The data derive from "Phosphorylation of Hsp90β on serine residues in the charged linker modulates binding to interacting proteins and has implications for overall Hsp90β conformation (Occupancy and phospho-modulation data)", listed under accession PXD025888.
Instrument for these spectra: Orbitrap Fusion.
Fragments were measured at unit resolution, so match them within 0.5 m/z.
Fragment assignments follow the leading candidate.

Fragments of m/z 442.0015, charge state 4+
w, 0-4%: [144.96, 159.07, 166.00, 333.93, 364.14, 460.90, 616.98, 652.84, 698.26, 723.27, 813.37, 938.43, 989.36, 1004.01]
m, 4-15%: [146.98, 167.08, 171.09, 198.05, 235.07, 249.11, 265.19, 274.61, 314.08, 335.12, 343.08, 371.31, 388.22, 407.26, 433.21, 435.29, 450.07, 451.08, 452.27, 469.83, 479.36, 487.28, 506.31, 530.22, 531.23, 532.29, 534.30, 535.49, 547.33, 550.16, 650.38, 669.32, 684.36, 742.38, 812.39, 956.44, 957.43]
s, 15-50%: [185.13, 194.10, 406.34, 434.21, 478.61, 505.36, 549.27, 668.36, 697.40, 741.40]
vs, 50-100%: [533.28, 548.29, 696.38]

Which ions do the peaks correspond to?
185.13 = y1 +R(+10) | 314.08 = y2 +E | 548.29 = y4 +PH | 274.61 = y4++ | 684.36 = y5 +K(+8) | 741.40 = y6 +G | 371.31 = y6++ | 812.39 = y7 +A | 450.07 = y8++ +S | 956.44 = y9 +G | 616.98 = y11++ +YI | 335.12 = b3 +R(+10)PA | 434.21 = b4 +V | 533.28 = b5 +V | 696.38 = b6 +Y | 167.08 = y1-H2O | 433.21 = y3-H2O | 530.22 = y4-H2O | 723.27 = y6-H2O | 938.43 = y9-H2O | 469.83 = y9-H2O++ | 532.29 = b11-H2O++ | 668.36 = a6 | 478.61 = y9++ or b14-H2O+++ | 435.29 = b4 isotope | 534.30 = b5 isotope | 549.27 = y4 isotope | 697.40 = b6 isotope | 957.43 = y9 isotope

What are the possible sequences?
R(+10)PAVVYIGSAGK(+8)PHER(+10)
Reliability: 0.99

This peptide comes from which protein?
Probable ATP-dependent RNA helicase DDX23 (DDX23, Q9BUQ8), residues 623 to 638.

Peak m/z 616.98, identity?
The peak at m/z 616.98 is assigned to y11++, which represents the last 11 residues (YIGSAGKPHER), charge 2+.

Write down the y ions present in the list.
y1, y2, y4, y5, y6, y7, y8, y9 and y11.

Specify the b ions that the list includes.
b3, b4, b5 and b6.